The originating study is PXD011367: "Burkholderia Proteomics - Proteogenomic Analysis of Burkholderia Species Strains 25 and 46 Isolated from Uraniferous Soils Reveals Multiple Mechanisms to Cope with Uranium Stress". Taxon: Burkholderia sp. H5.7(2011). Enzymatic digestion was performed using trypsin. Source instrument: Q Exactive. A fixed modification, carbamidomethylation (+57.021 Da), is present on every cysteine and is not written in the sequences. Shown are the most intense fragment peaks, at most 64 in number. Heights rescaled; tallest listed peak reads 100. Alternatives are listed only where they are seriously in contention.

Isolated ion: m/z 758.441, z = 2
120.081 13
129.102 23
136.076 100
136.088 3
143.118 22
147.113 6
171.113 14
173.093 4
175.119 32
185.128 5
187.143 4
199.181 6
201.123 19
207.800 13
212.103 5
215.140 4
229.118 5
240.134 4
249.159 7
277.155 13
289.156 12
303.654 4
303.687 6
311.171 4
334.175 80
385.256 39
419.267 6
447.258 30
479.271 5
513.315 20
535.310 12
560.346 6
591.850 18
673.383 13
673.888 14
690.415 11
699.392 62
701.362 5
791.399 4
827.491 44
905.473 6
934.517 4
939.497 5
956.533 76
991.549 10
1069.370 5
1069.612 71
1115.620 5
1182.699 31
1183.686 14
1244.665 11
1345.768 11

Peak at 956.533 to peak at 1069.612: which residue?
The interval measures 113.079 and matches leucine or isoleucine (L/I), residue mass 113.084.

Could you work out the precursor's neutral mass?
1514.867 Da, from (m/z − 1.00728) × 2.

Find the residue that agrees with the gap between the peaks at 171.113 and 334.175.
Spacing 163.062 -> tyrosine (Y), residue mass 163.063.

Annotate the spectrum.
175.119 is y1 +R, 385.256 is y3 +PI, 513.315 is y4 +Q, 699.392 is y5 +W, 827.491 is y6 +K, 956.533 is y7 +E, 1069.612 is y8 +L, 535.310 is y8^2+, 1182.699 is y9 +L, 591.850 is y9^2+, 1345.768 is y10 +Y, 673.383 is y10^2+, 171.113 is b2 +GL, 334.175 is b3 +Y, 447.258 is b4 +L, 560.346 is b5 +L, 939.497 is y7-17, 143.118 is a2, 419.267 is a4, 249.159 is internal-LY-28, 277.155 is internal-LY, 136.076 is imm(Y), 673.888 is y10^2+ 13C

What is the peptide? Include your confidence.
GLYLLEKWQPIR 0.99

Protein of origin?
Uncharacterized protein (WT26_13315, A0A1B4PSI0, Burkholderia cepacia), residues 133 to 144 (not unique: other genes encoding it, 3).

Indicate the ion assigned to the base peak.
The peak at m/z 136.076 comes from imm(Y), that is, the immonium ion of tyrosine.

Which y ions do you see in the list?
y1, y3, y4, y5, y6, y7, y8, y9 and y10.

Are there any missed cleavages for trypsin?
The missed-cleavage count is 1, with no cut after K7.